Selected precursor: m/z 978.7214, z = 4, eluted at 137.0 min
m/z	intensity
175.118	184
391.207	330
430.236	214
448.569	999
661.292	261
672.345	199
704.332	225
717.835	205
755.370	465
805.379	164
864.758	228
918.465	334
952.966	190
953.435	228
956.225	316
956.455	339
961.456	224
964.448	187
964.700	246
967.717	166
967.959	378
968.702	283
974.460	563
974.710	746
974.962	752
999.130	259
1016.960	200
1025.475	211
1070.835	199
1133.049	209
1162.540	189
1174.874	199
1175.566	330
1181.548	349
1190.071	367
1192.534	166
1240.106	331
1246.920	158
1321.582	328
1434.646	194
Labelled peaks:
- y1, 175.118
- b3, 391.207
- y4, 430.236
- y11+++, 448.569
- b12++, 661.292
- y11++, 672.345
- b6, 704.332
- b13++, 717.835
- y19+++, 755.370
- b7, 805.379
- b8, 918.465
- y16++, 961.456
- prec-NH3++++, 974.460
- prec-NH3++++ isotope, 974.710
- prec-NH3++++ 2nd isotope, 974.962
- y17-NH3++, 1016.960
- y17++, 1025.475
- y20-NH3++, 1181.548
- y20++, 1190.071
- b11, 1192.534
- b12, 1321.582
- b13, 1434.646
Candidate sequences:
1) AYRPSETLC[Carbamidomethyl]GGELVDTLQFVC[Carbamidomethyl]GDRGFYFSRPASR (90%)
Modified residues: carbamidomethylation on C9 and carbamidomethylation on C21
Precursor mass error: +1.2 ppm
Explained intensity: 63%
Measured neutral mass: 3910.856 Da
Order taken from the database: A1-R3, P4-E6, C9-G11, T16-L17, F19-D23, R24-R30, P31-S33

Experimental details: Taxonomy: Homo sapiens. Sample conditions: material: UPS1 protein standard spike-in; dose: 100 fmol UPS1; method: Q Exactive shotgun LC-MS/MS. Fragment ions were generated by HCD.